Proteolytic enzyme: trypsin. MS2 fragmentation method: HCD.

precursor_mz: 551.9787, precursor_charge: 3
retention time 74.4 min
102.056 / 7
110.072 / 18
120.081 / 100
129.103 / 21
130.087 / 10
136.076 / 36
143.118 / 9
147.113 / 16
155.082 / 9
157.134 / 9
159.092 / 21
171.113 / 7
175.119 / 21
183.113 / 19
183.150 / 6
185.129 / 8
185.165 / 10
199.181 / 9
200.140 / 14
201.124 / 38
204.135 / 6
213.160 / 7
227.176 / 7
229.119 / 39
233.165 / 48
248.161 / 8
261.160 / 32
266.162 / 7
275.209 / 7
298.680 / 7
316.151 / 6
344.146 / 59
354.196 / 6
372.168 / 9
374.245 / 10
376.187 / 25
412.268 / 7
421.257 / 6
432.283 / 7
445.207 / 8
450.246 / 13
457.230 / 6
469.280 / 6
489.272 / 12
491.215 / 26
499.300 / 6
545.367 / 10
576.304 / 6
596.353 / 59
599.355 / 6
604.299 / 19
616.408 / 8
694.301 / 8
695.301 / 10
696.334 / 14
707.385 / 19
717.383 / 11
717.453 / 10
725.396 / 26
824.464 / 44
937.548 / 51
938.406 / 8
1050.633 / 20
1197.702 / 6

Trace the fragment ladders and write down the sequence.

Precursor record: m/z 551.9787 | charge 3+ | neutral mass 1652.914 Da.

y ladder as read from the C-terminus, with water plus a proton (19.018) as the base:
y1 147.113: +128.095 = K
y2 275.209: +128.096 = K
y3 412.268: +137.059 = H
y4 499.300: +87.032 = S
y5 596.353: +97.053 = P
y6 725.396: +129.043 = E
y7 824.464: +99.068 = V
y8 937.548: +113.084 = L/I
y9 1050.633: +113.085 = L/I
y10 1197.702: +147.069 = F
From the last y ion to the intact peptide (MH+): 456.22 = an unassigned stretch

Reading from the N-terminal end, the b series starts at a proton (1.007):
b2 229.119: +228.112 = a gap that could be D + L/I, or E + V, or M + P
b3 344.146: +115.027 = D
b4 457.230: +113.084 = L/I
b5 604.299: +147.069 = F
b6 717.383: +113.084 = L/I

Sequence with mass gaps: [228.112 Da]DLFLLVEPSHKK. I and L are not distinguished.

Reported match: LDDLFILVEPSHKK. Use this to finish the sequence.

LD weighs 228.111, for the gap of 228.112.
Whole peptide: calculated 1652.914 Da, measured 1652.914.

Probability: 99%
Marked peaks:
147.11	y1 +K
275.21	y2 +K
412.27	y3 +H
499.30	y4 +S
596.35	y5 +P
298.68	y5(2+)
725.40	y6 +E
824.46	y7 +V
937.55	y8 +L
469.28	y8(2+)
1050.63	y9 +I
1197.70	y10 +F
599.36	y10(2+)
229.12	b2 +LD
344.15	b3 +D
457.23	b4 +L
604.30	b5 +F
717.38	b6 +I
129.10	y1-18
130.09	y1-17
707.39	y6-18
354.20	y6-18(2+)
201.12	a2
316.15	a3
576.30	a5
185.17	int LV-28
199.18	int IL-28
213.16	int LV
227.18	int IL
233.17	int LF-28
261.16	int LF
266.16	int HK
374.25	int LFI
376.19	int DLF
450.25	int PSHK
489.27	int DLFI
491.22	int DDLF
102.06	imm. E
110.07	imm. H
120.08	imm. F